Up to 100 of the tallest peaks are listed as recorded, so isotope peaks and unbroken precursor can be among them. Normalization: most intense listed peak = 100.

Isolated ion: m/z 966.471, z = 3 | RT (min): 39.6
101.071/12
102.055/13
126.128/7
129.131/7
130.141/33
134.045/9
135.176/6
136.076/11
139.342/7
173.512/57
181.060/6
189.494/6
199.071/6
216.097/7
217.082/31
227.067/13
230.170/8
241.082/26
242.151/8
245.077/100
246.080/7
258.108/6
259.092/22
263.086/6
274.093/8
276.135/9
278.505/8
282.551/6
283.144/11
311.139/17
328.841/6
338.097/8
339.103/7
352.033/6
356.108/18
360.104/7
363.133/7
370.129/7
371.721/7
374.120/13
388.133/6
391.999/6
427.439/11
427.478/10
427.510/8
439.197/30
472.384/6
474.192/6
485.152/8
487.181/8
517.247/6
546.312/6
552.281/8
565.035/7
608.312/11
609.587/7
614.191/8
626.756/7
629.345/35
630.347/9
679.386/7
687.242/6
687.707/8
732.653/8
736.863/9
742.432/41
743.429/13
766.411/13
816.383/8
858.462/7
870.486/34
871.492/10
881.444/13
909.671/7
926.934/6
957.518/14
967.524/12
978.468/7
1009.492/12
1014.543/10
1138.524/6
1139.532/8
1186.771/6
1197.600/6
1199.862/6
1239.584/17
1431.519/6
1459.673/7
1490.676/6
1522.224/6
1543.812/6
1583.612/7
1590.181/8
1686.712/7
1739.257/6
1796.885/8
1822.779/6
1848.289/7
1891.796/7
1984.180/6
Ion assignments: 101.071 (immonium Q), 102.055 (y1-H2O), 126.128 (tag reporter), 129.131 (tag reporter), 130.141 (tag reporter), 230.170 (tag ion), 629.345 (b4), 630.347 (b4 13C), 679.386 (y4), 742.432 (b5), 743.429 (b5 13C), 766.411 (y5), 870.486 (b6), 871.492 (b6 13C), 881.444 (y6), 957.518 (b7), 1009.492 (y7), 1014.543 (b8), 1138.524 (y8), 1139.532 (y8 13C), 1197.600 (b10-H2O), 1239.584 (y9)
Sequence: (tmt)-VDNALQSGNSQESVTEQDSK(tmt)DST
Conf.: 0.98
Alternatives: nothing close
Theoretical neutral mass: 2896.3940 Da; Share of listed intensity explained: 29%; Bonds covered: 11 of 22; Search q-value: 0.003; Cleavage: one end was not made by the enzyme; Residues whose order the peaks leave open: V1-A4, N9-V14, K20-T23

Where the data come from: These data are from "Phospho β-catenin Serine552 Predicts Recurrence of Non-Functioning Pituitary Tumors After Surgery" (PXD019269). In terms of species, the sample is from Homo sapiens. Conditions of this sample: material: pituitary tumour tissue; clinical group: non-functioning pituitary tumour; extract: TiO2 phosphopeptide enrichment; tmt channels: non-invasive/non-recurrent (126), invasive (127, 129), recurrent (130); fraction: bRPLC fraction 10. Digestion of the proteins employed trypsin. Measured on LTQ Orbitrap (HCD).